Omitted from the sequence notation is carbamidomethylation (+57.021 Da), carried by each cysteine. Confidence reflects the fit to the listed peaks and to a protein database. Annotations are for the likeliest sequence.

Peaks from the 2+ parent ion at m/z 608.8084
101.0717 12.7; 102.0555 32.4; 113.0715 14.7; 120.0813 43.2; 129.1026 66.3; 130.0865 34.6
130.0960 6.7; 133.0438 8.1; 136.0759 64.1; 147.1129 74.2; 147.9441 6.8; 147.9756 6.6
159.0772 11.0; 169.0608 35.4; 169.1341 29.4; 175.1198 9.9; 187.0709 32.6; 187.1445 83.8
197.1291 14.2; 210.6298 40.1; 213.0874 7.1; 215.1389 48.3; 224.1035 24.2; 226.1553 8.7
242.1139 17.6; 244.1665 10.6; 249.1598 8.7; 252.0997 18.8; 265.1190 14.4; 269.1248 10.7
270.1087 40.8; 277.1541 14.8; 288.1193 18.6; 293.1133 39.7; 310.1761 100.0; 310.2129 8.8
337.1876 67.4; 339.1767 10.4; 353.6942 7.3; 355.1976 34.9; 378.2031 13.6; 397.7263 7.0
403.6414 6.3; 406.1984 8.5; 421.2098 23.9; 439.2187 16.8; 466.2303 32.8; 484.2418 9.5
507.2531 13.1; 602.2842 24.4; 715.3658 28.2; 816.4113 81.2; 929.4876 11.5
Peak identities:
147.1129,y1 +K
310.1761,y2 +Y
439.2187,y3 +E
602.2842,y4 +Y
715.3658,y5 +L
816.4113,y6 +T
187.0709,b2 +EG
288.1193,b3 +T
129.1026,y1-H2O
130.0865,y1-NH3
421.2098,y3-H2O
169.0608,b2-H2O
270.1087,b3-H2O
484.2418,b5-H2O
102.0555,a1
159.0772,a2
187.1445,TI-CO internal
197.1291,TI-H2O internal
215.1389,TI internal
249.1598,LY-CO internal
265.1190,YE-CO internal
277.1541,LY internal
293.1133,YE internal
378.2031,TLY internal
406.1984,LYE internal
136.0759,imm. Y
First choice: EGTITLYEYK [99%]
Modifications: none
Chemical formula: C56H85N11O19
Monoisotopic mass: 1215.6023 Da
Error: -0.1 ppm
Protein's organism: Cupriavidus necator

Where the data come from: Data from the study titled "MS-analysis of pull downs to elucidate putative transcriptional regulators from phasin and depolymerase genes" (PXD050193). Sampled organism(s): Cupriavidus necator H16. Protease: trypsin. Acquired on Q Exactive HF. Fragment m/z values are singly charged equivalents where a charge could be assigned, and as recorded otherwise.